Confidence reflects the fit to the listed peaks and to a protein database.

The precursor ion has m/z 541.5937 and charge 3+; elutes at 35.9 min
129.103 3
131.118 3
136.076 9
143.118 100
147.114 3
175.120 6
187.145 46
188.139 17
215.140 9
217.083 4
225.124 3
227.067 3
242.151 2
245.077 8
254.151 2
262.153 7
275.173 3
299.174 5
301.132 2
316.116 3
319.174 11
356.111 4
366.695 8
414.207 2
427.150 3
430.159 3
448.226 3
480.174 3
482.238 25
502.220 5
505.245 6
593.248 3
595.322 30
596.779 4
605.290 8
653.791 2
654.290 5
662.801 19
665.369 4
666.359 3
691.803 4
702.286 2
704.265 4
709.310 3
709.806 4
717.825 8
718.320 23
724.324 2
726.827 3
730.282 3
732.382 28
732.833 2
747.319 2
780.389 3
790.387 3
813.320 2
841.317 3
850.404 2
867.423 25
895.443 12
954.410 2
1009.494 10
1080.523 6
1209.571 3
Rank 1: [Carbamidomethyl]-LQDEANYHLYGSR
Reliability: 85%
PTMs: carbamidomethylation on the N-terminus
Elemental formula: C70H103N21O24
Mass error: +6.6 ppm
Cleavages seen: 12 of 12
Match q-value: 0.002
Measured neutral mass: 1621.759 Da
Residues the ladder does not order: none
Peak annotations: 143.118 [a1]; 595.322 [y5]; 732.382 [y6]; 482.238 [y4]; 718.320 [y12-NH3^2+]; 662.801 [y11^2+]; 895.443 [y7]; 319.174 [y3]; 1009.494 [y8]; 136.076 [Y immonium]; 366.695 [y6^2+]; 717.825 [y12-H2O^2+]; 245.077 [int DE]; 605.290 [y10^2+]; 262.153 [y2]; 505.245 [y8^2+]; 1080.523 [y9]; 175.120 [y1]; 654.290 [y11-NH3^2+]; 299.174 [b2]; 596.779 [y10-NH3^2+]; 217.083 [int DE-CO]; 430.159 [int DEAN]; 1209.571 [y10]; 448.226 [y7^2+]; 726.827 [y12^2+]; 316.116 [int DEA]; 227.067 [int DE-H2O]; 301.132 [int YH]; 653.791 [y11-H2O^2+]; 414.207 [b3]

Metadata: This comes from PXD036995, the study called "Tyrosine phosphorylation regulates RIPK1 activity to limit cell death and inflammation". The sample is from Homo sapiens. Conditions of this sample: strain: HEK293T; material: cells; genotype: overexpression of Flag-tagged human RIPK1; treatment: anti-Flag pull-down of Flag-RIPK1; extract: anti-Flag immunoprecipitate, in-gel tryptic digest. The protein sample was treated with trypsin for digestion. Instrument = Orbitrap Fusion; fragmentation = HCD.